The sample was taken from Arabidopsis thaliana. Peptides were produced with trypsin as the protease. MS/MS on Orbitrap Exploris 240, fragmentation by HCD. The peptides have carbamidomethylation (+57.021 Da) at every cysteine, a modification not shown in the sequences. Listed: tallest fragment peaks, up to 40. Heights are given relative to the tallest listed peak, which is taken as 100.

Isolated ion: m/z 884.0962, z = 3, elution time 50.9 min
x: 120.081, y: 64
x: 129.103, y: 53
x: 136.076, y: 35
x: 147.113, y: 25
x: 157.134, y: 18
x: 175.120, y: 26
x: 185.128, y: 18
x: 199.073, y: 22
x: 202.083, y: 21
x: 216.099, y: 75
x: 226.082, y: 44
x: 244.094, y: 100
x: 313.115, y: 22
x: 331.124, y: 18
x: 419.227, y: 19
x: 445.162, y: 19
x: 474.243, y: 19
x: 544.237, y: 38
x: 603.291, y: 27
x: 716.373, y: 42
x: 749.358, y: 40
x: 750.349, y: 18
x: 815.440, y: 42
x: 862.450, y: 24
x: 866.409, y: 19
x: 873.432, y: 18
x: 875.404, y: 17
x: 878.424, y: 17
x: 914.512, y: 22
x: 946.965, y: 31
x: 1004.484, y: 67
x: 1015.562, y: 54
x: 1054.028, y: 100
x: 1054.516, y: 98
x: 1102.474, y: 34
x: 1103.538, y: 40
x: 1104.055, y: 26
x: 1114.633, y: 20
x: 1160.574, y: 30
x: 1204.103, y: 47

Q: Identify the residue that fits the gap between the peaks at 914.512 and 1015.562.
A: Peak-to-peak difference 101.050; matches threonine (T), residue mass 101.048.

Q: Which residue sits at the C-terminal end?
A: R = arginine.

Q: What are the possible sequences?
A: NESNVVDFEDSGDKVTVVLENGQR
Confidence: 99%
Next best: n/a

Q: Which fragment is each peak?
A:
m/z 120.081: Imm-F
m/z 175.120: y1
m/z 202.083: int. SN
m/z 216.099: a2
m/z 226.082: b2-H2O
m/z 244.094: b2
m/z 313.115: b3-H2O
m/z 331.124: b3
m/z 445.162: b4
m/z 474.243: y4
m/z 544.237: b5
m/z 603.291: y5
m/z 716.373: y6
m/z 815.440: y7
m/z 873.432: y16²⁺
m/z 878.424: p-NH3³⁺
m/z 914.512: y8
m/z 946.965: y17²⁺
m/z 1004.484: y18²⁺
m/z 1015.562: y9
m/z 1054.028: y19²⁺
m/z 1103.538: y20²⁺
m/z 1114.633: y10
m/z 1160.574: y21²⁺
m/z 1204.103: y22²⁺

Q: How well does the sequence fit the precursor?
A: The m/z calculates to 884.0912, so the error is +5.6 ppm.